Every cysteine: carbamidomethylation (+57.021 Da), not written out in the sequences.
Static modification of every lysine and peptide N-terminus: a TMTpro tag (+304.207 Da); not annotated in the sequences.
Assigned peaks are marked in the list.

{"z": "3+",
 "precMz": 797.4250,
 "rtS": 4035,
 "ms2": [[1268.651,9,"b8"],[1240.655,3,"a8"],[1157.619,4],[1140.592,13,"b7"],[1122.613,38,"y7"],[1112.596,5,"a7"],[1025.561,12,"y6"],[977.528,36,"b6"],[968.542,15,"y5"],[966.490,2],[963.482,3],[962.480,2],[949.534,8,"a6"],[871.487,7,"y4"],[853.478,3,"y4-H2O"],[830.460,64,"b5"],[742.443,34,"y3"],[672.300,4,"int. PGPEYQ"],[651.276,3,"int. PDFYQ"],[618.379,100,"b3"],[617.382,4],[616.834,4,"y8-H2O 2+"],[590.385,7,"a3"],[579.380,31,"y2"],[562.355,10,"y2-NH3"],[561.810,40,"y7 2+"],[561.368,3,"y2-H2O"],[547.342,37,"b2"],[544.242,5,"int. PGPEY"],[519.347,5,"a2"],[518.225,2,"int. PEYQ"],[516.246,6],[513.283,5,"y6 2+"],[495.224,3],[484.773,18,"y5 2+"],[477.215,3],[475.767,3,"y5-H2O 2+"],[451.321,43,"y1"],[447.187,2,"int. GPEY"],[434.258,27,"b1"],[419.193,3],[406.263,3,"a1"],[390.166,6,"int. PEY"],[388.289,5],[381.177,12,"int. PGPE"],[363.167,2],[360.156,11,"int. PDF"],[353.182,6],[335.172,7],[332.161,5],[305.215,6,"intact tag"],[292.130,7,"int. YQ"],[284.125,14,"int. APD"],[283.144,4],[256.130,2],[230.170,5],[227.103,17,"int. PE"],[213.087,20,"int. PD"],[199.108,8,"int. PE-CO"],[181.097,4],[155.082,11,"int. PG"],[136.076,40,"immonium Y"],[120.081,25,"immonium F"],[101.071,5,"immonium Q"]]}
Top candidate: ELAPDFYQPGPEYQK
Confidence: very high, 99%
Modifications: only the fixed ones; Chemical formula: C99[13C]14H166N20[15N]4O32; Theoretical neutral mass: 2389.2451 Da; Precursor error: +3.4 ppm; Share of listed intensity explained: 92%; Cleavages seen: 13 of 14; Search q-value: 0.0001; Source protein: Junctophilin-2 (Jph2, Q9ET78); Position in protein: 415-429; Protein's organism: Mus musculus; Precursor neutral mass: 2389.253 Da; Order not shown by the fragments: P4-D5

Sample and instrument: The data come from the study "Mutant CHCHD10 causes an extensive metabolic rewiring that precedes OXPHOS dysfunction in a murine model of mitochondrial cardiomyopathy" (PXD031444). Taxonomy: Mus musculus. Conditions of this sample: material: heart. The sample was digested using trypsin. How were the spectra acquired? On Orbitrap Fusion Lumos, using HCD.